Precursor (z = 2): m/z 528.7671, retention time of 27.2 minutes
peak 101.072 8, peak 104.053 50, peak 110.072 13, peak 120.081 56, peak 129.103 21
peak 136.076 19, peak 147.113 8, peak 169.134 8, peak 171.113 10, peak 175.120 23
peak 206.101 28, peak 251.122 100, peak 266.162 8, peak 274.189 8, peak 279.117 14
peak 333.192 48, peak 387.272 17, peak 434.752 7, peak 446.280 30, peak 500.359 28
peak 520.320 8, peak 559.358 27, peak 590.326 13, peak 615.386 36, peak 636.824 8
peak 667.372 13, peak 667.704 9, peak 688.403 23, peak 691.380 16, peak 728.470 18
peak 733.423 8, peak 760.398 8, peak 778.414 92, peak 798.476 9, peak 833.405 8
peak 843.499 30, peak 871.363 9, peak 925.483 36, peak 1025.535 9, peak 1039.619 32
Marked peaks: 104.05 (immonium M) | 120.08 (immonium F) | 129.10 (y1-H2O) | 147.11 (y1) | 251.12 (a2) | 279.12 (b2) | 333.19 (y2) | 590.33 (y5) | 691.38 (y6) | 760.40 (y7-H2O) | 778.41 (y7) | 925.48 (y8)
Suggested sequence: MFSTGTVWK
Estimated confidence: almost certain, 99%
Other possibilities: nothing close
Modifications: none
Elemental formula: C49H73N11O13S
Calculated monoisotopic mass: 1055.5110 Da
Mass error: +8.2 ppm
Share of listed intensity explained: 50%
Bonds covered: 6 of 8
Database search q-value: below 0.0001
Protein match: Hydroxyethylthiazole kinase (thiM, Q729I7)
Protein's organism: Nitratidesulfovibrio vulgaris
Observed mass: 1055.520 Da
Order taken from the database: G5-V7
Apparently also in the isolation window: LGAFEYHKKPVDIDILVR [z=4] - 171.11 (b2) | 175.12 (y1) | 274.19 (y2) | 387.27 (y3) | 500.36 (y4) | 615.39 (y5) | 728.47 (y6) | 843.50 (y7) | 1039.62 (y9)

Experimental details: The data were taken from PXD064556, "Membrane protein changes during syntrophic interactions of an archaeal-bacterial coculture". The study covers Nitratidesulfovibrio vulgaris str. Hildenborough and Methanococcus maripaludis S2. Sample details: material: whole cells; medium: CCMA medium, anaerobic, 37 °C; time: stationary phase. Enzyme: trypsin. Run on Orbitrap Exploris 480, fragmented with HCD.